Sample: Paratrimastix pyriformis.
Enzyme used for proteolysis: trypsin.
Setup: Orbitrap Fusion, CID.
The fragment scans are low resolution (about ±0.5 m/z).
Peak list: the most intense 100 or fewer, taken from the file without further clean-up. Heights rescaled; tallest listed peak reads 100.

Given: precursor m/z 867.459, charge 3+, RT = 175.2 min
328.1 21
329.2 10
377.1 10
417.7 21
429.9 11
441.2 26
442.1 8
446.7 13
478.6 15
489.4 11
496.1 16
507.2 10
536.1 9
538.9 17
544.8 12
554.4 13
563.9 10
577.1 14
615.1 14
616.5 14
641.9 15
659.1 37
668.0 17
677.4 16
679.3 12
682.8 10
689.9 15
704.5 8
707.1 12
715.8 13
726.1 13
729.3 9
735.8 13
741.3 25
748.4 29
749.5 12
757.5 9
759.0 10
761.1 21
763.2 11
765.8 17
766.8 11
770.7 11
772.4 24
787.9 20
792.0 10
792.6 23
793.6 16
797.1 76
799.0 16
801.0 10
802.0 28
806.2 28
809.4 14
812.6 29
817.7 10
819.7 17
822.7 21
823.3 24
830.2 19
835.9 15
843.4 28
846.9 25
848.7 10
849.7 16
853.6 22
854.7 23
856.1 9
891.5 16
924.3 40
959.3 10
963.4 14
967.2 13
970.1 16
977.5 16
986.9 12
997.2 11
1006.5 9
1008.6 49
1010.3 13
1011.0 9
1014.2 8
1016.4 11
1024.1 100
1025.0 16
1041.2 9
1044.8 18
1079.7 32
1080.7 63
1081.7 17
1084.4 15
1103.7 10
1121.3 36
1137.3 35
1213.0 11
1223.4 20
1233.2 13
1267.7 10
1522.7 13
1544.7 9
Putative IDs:
- (+229.16)-EASVFAELDC(+57.02)GLAVQNLLLTAH [0.90]
Modified residues: a TMT 6/10/11-plex tag on the N-terminus and carbamidomethylation on C10
Elemental formula: C112[13C]4H187N28[15N]O36S
Theoretical neutral mass: 2599.3519 Da
Species: Paratrimastix pyriformis
Precursor neutral mass: 2599.355 Da
Residues whose order the peaks leave open: A2-E7, L8-L12, V14-L17, T20-A21
Fragment matches: 1024.1 b17++; 797.1 b13++; 1080.7 b18++; 1008.6 y9+; 1121.3 y21++; 1137.3 b19++; 1079.7 y10+; 441.2 y4+; 328.1 y3+; 1223.4 b21++; 819.7 y15++; 891.5 y8-H2O+; 616.5 b4+ or y12-H2O++; 963.4 b7+; 554.4 y5+; 763.2 y14++ or b5+; 442.1 y4+ isotope